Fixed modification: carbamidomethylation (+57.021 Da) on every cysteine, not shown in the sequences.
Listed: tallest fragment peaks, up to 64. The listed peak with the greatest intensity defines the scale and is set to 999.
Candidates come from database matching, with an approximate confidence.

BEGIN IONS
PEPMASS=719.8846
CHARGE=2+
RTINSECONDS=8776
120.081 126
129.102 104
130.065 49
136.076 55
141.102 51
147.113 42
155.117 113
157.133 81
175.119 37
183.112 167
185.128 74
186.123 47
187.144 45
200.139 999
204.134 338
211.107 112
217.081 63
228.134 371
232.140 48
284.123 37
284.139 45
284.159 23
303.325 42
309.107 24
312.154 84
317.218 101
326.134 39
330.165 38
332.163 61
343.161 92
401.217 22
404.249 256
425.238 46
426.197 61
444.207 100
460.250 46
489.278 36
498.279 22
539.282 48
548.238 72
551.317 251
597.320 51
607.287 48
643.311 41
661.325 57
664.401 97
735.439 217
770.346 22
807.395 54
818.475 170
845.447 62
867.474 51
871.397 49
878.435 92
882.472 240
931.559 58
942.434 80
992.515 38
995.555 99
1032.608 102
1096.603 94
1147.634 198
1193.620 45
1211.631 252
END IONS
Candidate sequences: {"NLDTLM[Oxidation]ALFSIGK": 0.99}
Elemental formula: C64H107N15O20S
Mass error: +0.6 ppm
Matched intensity: 77%
Observed mass: 1437.755 Da
Residues the ladder does not order: N1-L2
Fragment matches: immonium F at 120.08; y1-H2O at 129.10; y1 at 147.11; internal AL-CO at 157.13; internal AL at 185.13; y2-H2O at 186.12; a2 at 200.14; y2 at 204.13; b2-NH3 at 211.11; internal DT at 217.08; b2 at 228.13; internal LDT-H2O at 312.15; y3 at 317.22; b3-NH3 at 326.13; internal LDT at 330.17; internal LM[Oxidation]A at 332.16; b3 at 343.16; y4 at 404.25; b4-H2O at 426.20; b4 at 444.21; y9-H2O++ at 489.28; y9++ at 498.28; b5-H2O at 539.28; y5 at 551.32; y11-H2O++ at 597.32; y6 at 664.40; y7 at 735.44; y8-CH4SO at 818.48; y8 at 882.47; y9-CH4SO at 931.56; y9 at 995.56; y10-CH4SO at 1032.61; y10 at 1096.60; y11-CH4SO at 1147.63; y11-H2O at 1193.62; y11 at 1211.63

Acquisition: The specimen is from Nautilia sp. PV-1. Cells lysed in Laemmli buffer with sonication and urea, SDS-PAGE gel bands trypsin-digested, peptides desalted on a precolumn and separated on a 75 µm nano column; label-free spectral counting on Q Exactive HF with nanoelectrospray. The sample: strain: PV-1; material: cells; genome: NZ_CP026530. Protease used: trypsin. The instrument was Q Exactive HF.